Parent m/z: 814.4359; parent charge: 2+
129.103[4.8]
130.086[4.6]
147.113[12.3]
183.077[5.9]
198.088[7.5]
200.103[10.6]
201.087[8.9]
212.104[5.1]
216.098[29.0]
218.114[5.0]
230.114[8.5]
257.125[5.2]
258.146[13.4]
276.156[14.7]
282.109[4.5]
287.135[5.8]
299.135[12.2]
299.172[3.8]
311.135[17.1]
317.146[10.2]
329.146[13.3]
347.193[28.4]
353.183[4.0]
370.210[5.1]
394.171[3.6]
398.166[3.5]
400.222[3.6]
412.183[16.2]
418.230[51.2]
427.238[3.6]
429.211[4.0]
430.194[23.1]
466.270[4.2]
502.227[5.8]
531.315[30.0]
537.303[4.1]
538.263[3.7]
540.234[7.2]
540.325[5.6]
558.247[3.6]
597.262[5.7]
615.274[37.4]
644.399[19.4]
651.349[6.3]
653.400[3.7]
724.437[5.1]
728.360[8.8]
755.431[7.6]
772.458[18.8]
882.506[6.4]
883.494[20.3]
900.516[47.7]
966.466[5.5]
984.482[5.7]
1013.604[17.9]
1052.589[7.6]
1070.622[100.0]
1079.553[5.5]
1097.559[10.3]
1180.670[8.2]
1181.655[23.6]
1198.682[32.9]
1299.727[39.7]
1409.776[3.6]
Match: [+42.0106]-ASQTQGIQQLLAAEK
P(correct): 0.99
Error: -0.3 ppm; Explained intensity: 89%; Cleavages seen: 13 of 14; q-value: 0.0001; Measured neutral mass: 1626.857 Da
Ions assigned: y1-H2O at 129.103, y1-NH3 at 130.086, y1 at 147.113, b2-H2O at 183.077, internal-SQ-H2O at 198.088, b2 at 201.087, internal-QT-H2O at 212.104, internal-SQ at 216.098, internal-QT at 230.114, internal-QQ at 257.125, y2-H2O at 258.146, y2 at 276.156, internal-TQG at 287.135, internal-SQT-H2O at 299.135, internal-QGI at 299.172, b3-H2O at 311.135, internal-SQT at 317.146, b3 at 329.146, y3 at 347.193, internal-IQQ at 370.210, y4-H2O at 400.222, b4-H2O at 412.183, y4 at 418.230, b4 at 430.194, y5 at 531.315, b5 at 558.247, b6-H2O at 597.262, b6 at 615.274, y6 at 644.399, b7 at 728.360, y7-NH3 at 755.431, y7 at 772.458, y8-H2O at 882.506, y8-NH3 at 883.494, y8 at 900.516, b9-H2O at 966.466, b9 at 984.482, y9 at 1013.604, y10 at 1070.622, b10-H2O at 1079.553, b10 at 1097.559, y11-H2O at 1180.670, y11-NH3 at 1181.655, y11 at 1198.682, y12 at 1299.727, y13-H2O at 1409.776

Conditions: Organisms in this study: Spodoptera frugiperda and Trichoplusia ni. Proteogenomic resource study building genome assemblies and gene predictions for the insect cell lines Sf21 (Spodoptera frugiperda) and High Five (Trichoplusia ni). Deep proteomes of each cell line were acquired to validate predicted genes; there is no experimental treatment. The protease used was trypsin. Peaks come from MaxQuant's processed lists, in which most multiply charged fragments are given as 1+.